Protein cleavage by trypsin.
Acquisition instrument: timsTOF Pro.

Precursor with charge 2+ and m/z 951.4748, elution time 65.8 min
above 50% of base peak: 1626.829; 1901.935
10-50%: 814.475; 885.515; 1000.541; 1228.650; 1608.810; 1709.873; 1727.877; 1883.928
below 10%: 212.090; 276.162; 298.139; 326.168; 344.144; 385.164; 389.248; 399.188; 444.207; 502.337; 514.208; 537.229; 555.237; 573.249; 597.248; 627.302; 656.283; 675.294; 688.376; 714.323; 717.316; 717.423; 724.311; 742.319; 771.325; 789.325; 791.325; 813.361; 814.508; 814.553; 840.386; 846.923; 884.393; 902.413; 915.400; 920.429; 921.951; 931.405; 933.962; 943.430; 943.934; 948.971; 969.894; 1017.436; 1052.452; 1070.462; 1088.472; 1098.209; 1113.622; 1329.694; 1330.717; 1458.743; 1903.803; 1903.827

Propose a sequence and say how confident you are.
SSTPAETDLDAPTNLLTR
How sure: confident, 99%

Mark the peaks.
1626.829 = y(15) | 1901.935 = precursor | 814.475 = y(7) | 1727.877 = y(16) | 885.515 = y(8) | 1000.541 = y(9) | 1709.873 = y(16)-H2O | 1608.810 = y(15)-H2O | 1228.650 = y(11) | 573.249 = b(6) | 656.283 = b(7)-H2O | 1113.622 = y(10) | 902.413 = b(9) | 1329.694 = y(12) | 1017.436 = b(10) | 627.302 = PAETDL internal | 1088.472 = b(11) | 555.237 = b(6)-H2O | 298.139 = PAE internal | 884.393 = b(9)-H2O | 1458.743 = y(13) | 389.248 = y(3) | 717.423 = y(6) | 444.207 = b(5) | 502.337 = y(4) | 1070.462 = b(11)-H2O | 399.188 = TPAE internal | 276.162 = y(2) | 789.325 = b(8) | 344.144 = DLD internal

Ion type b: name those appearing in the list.
b5, b6, b8, b9, b10 and b11.